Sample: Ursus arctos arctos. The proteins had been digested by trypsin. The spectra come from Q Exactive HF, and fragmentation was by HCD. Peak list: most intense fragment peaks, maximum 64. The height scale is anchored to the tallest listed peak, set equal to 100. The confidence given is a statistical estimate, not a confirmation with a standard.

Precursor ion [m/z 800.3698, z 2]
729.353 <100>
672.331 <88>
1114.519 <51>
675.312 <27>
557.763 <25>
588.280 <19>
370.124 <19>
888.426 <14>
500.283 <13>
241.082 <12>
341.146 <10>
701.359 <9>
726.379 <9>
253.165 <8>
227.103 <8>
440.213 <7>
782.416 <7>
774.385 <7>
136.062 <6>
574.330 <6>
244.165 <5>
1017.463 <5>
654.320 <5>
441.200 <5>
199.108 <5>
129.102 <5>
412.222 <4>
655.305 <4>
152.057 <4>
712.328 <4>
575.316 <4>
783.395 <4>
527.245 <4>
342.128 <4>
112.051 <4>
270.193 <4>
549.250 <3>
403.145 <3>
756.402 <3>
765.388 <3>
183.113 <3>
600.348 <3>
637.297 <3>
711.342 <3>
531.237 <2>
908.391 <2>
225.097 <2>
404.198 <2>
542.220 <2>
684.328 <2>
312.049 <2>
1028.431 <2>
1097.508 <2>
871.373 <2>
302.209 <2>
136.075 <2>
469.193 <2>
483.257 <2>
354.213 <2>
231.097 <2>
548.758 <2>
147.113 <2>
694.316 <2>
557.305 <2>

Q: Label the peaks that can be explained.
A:
y1 +K	147.113
y2 +P	244.165
y3 +C(+57.02)	404.198
y5 +PS	588.280
y6 +S	675.312
y7 +V	774.385
y8 +N	888.426
y9 +E	1017.463
y10 +P	1114.519
y10²⁺	557.763
y1-H2O	129.102
y10-H2O²⁺	548.758
y10-NH3²⁺	549.250
b2-NH3	241.082
b3-NH3	370.124
b4-NH3	469.193
b8-NH3	908.391
int(PEN)	341.146
int(VPEN)	440.213
int(PENVS)	527.245

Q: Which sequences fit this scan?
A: QEEVPENVSPSC(+57.02)PK (confidence 99%)

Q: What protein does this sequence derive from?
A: Apolipoprotein B-100 (APOB, A0A8M1F8I6, Ursus maritimus), residues 21 to 34.

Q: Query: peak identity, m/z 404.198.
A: Identity of m/z 404.198: y3 - the last 3 residues (CPK), charge 1+.

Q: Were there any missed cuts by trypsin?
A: There are none.